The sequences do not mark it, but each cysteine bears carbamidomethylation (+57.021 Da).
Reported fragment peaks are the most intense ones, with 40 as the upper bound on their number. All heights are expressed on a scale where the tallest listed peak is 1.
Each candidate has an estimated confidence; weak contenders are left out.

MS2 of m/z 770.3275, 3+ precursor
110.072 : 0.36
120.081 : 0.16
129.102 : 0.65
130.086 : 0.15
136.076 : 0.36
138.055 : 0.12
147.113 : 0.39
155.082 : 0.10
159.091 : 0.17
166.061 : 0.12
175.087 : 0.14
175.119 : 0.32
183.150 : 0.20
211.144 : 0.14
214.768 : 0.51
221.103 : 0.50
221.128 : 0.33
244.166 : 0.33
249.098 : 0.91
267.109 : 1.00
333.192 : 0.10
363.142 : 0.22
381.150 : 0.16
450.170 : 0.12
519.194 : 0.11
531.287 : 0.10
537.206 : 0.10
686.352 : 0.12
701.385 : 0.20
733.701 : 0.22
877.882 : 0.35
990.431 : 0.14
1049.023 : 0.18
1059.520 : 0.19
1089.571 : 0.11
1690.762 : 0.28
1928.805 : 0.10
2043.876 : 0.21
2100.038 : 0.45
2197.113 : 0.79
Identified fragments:
mz,ion
147.113,y1 +K
333.192,y2 +W
877.882,y13^2
1928.805,y15 +SS
267.109,b2 +EH
381.150,b3 +N
129.102,y1-H2O
130.086,y1-NH3
249.098,b2-H2O
363.142,b3-H2O
450.170,b4-H2O
537.206,b5-H2O
155.082,internal PG
110.072,imm(H)
136.076,imm(Y)
159.091,imm(W)
Candidates:
- EHNSSPGYYDGRYW(diox)TMWK (prob. 0.30)
- EHNSSPGYYDGRYWTM(diox)WK (prob. 0.05)

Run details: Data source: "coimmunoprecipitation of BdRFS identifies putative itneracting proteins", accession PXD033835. In terms of species, the sample is from Brachypodium distachyon. Recorded for this sample: material: leaf; health: healthy; extract: co-immunoprecipitation eluate, in-gel trypsin digest. Proteins were cut into peptides with trypsin. Run on Q Exactive HF. Fragments with a clear isotope pattern were recalculated as singly charged ions.